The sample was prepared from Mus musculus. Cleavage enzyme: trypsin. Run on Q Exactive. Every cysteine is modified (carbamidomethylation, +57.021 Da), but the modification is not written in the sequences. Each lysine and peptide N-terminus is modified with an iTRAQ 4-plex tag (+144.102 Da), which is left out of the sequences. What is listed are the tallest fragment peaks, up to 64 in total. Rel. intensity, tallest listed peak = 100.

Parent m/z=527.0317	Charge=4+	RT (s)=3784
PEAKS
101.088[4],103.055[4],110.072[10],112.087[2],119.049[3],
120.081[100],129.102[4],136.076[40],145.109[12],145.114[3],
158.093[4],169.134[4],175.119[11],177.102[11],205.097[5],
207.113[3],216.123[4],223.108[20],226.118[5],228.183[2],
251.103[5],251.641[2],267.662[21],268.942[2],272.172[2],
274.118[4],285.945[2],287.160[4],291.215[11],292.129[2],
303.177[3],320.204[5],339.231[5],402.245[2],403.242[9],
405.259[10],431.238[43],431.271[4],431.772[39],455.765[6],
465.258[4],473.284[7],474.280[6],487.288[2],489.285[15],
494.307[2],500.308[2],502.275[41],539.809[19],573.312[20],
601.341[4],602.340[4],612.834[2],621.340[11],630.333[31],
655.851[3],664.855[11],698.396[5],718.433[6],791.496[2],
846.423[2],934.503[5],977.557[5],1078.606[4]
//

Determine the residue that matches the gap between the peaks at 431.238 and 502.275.
The match is alanine (A): gap 71.037, residue mass 71.037.

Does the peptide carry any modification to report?
No, there is none to report.

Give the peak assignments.
291.215	y1 +K
405.259	y2 +N
339.231	y3^2 +K
791.496	y4 +N
431.772	y5^2 +A
977.557	y6 +D
489.285	y6^2
1078.606	y7 +T
539.809	y7^2
621.340	y8^2 +Y
664.855	y9^2 +S
303.177	b2 +TG
431.238	b3 +Q
502.275	b4 +A
573.312	b5 +A
630.333	b6 +G
655.851	y9-H2O^2
846.423	b8-H2O
403.242	a3
474.280	a4
602.340	a6
177.102	int GF-CO
205.097	int GF
223.108	int SY-CO
251.103	int SY
274.118	int GFS-H2O
292.129	int GFS
120.081	imm. F
136.076	imm. Y
145.109	intact tag

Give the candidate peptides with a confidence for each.
  TGQAAGFSYTDANKNK, probability 0.99

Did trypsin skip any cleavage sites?
1, located after K14.

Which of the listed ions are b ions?
b2, b3, b4, b5 and b6.

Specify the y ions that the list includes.
y1, y2, y3, y4, y5, y6, y7, y8 and y9.

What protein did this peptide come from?
Cytochrome c, somatic (Cycs, P62897), residues 41 to 56.